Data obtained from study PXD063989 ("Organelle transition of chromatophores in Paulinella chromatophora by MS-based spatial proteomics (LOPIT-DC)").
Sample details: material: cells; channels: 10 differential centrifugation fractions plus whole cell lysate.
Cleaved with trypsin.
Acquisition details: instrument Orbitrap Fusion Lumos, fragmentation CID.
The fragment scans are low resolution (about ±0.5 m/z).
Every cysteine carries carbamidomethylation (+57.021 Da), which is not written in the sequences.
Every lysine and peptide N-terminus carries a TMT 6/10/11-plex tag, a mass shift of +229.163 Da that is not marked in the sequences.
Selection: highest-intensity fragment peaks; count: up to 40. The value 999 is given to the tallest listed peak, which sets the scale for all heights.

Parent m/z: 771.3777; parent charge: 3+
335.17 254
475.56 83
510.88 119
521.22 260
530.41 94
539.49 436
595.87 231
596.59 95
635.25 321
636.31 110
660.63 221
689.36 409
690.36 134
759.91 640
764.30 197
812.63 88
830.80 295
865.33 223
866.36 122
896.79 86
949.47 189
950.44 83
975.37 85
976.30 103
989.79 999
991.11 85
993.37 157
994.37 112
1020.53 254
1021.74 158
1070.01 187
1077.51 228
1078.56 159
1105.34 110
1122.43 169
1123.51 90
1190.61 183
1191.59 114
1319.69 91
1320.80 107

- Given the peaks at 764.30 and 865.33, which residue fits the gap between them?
  Spacing 101.03 -> threonine (T), residue mass 101.05.

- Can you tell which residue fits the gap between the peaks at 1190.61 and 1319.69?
  Gap: 129.08 | Match: glutamate (E) | Residue mass: 129.04

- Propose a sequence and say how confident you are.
  TVTGTPYAGLEQTENWCR (0.99)

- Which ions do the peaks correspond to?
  {"y2": 335.17, "b8(2+)": 510.88, "y3": 521.22, "b9-H2O(2+)": 530.41, "b9(2+)": 539.49, "b10(2+)": 595.87, "y4": 635.25, "y4+i": 636.31, "b11(2+)": 660.63, "b5": 689.36, "b5+i": 690.36, "y5": 764.30, "y13(2+)": 812.63, "y6": 865.33, "y6+i": 866.36, "b15(2+)": 896.79, "b7": 949.47, "b7+i": 950.44, "y7-H2O": 975.37, "y7-NH3": 976.30, "b16(2+)": 989.79, "y7": 993.37, "y7+i": 994.37, "b8": 1020.53, "b17(2+)": 1070.01, "b9": 1077.51, "b9+i": 1078.56, "y8-NH3": 1105.34, "y8": 1122.43, "y8+i": 1123.51, "b10": 1190.61, "b10+i": 1191.59, "b11": 1319.69}

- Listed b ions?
  b5, b7, b8, b9, b10, b11, b15, b16 and b17.

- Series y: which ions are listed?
  y2, y3, y4, y5, y6, y7, y8 and y13.

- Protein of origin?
  Carboxysome shell protein (PCC_0910, A6YIN1), residues 531 to 548.